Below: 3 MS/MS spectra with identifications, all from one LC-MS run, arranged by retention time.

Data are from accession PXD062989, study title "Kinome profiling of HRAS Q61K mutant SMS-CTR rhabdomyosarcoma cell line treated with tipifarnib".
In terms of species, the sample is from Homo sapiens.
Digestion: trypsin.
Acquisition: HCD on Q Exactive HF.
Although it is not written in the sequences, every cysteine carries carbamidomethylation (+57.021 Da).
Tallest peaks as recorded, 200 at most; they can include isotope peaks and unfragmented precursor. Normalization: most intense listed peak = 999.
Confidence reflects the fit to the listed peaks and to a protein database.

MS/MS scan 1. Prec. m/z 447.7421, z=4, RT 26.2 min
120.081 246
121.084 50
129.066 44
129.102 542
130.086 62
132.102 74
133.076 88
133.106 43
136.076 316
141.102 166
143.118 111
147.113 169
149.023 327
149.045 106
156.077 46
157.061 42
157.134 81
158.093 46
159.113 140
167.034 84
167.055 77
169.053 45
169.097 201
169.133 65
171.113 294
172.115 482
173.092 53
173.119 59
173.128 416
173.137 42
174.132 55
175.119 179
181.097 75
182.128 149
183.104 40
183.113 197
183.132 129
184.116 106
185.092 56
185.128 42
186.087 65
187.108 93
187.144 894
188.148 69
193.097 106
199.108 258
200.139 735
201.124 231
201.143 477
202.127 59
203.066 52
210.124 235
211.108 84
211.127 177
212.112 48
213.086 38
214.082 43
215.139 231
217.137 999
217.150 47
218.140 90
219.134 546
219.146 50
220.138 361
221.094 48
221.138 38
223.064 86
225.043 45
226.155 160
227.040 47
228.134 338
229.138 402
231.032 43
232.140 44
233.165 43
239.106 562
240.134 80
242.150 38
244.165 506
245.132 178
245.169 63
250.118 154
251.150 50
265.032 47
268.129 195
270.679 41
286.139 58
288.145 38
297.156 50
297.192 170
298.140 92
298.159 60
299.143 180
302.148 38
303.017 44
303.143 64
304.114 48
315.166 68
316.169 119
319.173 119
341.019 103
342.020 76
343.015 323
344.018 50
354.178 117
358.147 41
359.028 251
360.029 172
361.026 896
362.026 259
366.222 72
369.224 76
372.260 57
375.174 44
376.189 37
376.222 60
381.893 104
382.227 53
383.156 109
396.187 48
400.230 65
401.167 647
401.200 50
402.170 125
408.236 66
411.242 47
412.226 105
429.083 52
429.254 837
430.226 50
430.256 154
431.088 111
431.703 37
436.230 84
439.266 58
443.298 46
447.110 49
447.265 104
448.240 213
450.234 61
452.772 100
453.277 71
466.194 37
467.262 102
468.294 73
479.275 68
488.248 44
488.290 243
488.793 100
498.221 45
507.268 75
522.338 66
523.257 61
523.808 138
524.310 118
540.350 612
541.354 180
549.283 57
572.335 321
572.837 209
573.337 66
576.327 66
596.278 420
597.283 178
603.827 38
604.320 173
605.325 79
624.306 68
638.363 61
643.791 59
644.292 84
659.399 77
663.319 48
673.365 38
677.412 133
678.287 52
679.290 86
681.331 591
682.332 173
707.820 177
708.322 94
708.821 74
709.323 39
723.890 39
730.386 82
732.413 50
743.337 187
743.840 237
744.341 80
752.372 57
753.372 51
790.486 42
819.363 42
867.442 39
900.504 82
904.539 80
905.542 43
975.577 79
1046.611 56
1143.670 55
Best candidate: MIPTSDPAANLHPAKPK [0.99]
Calculated mass: 1786.9400 Da
Measured neutral mass: 1786.939 Da
Fragment ions:
mz,ion
129.102,y1-H2O
130.086,y1-NH3
147.113,y1
217.137,a2
218.140,a2 isotope
226.155,y2-H2O
244.165,y2
245.132,b2
245.169,y2 isotope
270.679,y5++
372.260,y3
381.893,y11+++
382.227,y11+++ isotope
443.298,y4
452.772,y8++
453.277,y8++ isotope
488.290,y9++
488.793,y9++ isotope
523.808,y10++
524.310,y10++ isotope
540.350,y5
541.354,y5 isotope
572.335,y11++
572.837,y11++ isotope
573.337,y11++ 2nd isotope
673.365,y13++
677.412,y6
723.890,y14++
790.486,y7
904.539,y8
905.542,y8 isotope
975.577,y9
1046.611,y10
1143.670,y11

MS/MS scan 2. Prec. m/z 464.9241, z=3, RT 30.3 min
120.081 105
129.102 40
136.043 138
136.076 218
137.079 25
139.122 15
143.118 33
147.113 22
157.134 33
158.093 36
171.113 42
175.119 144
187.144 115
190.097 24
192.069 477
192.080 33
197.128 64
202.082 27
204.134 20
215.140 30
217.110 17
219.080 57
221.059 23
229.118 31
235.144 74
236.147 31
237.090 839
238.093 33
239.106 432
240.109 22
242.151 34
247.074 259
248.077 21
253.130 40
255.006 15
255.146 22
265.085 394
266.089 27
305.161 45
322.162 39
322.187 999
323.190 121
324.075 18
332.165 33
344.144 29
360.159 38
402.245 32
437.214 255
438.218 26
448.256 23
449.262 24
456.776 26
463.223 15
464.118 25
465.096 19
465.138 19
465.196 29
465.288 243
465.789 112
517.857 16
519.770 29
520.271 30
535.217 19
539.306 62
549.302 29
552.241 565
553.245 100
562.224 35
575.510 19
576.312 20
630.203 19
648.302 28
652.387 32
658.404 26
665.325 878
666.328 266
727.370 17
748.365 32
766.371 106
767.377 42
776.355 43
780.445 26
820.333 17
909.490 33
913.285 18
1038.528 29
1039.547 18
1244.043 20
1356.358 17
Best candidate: IGALEEQLHQVR [0.90]
Calculated mass: 1391.7521 Da
Measured neutral mass: 1391.750 Da
Fragment ions:
mz,ion
143.118,a2
158.093,y1-NH3
171.113,b2
175.119,y1
242.151,b3
402.245,y3
519.770,y8++
520.271,y8++ isotope
539.306,y4
576.312,y9++
652.387,y5
780.445,y6
909.490,y7
1038.528,y8

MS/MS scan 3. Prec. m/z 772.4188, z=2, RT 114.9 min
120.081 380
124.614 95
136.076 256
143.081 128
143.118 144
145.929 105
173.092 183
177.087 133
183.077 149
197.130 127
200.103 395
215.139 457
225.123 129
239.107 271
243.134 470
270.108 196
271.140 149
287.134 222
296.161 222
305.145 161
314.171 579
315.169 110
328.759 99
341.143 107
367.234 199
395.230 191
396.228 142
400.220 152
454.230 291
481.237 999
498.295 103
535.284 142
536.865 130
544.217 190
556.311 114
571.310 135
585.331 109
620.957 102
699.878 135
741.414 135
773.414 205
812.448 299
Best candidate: ELAVSALGAIATAAQAS [0.90]
Calculated mass: 1542.8253 Da
Measured neutral mass: 1542.823 Da
Fragment ions:
mz,ion
177.087,y2
215.139,a2
225.123,b2-H2O
243.134,b2
271.140,int(AAQ)
287.134,y3-H2O
296.161,b3-H2O
305.145,y3
314.171,b3
395.230,b4-H2O
571.310,b6
741.414,b8
812.448,b9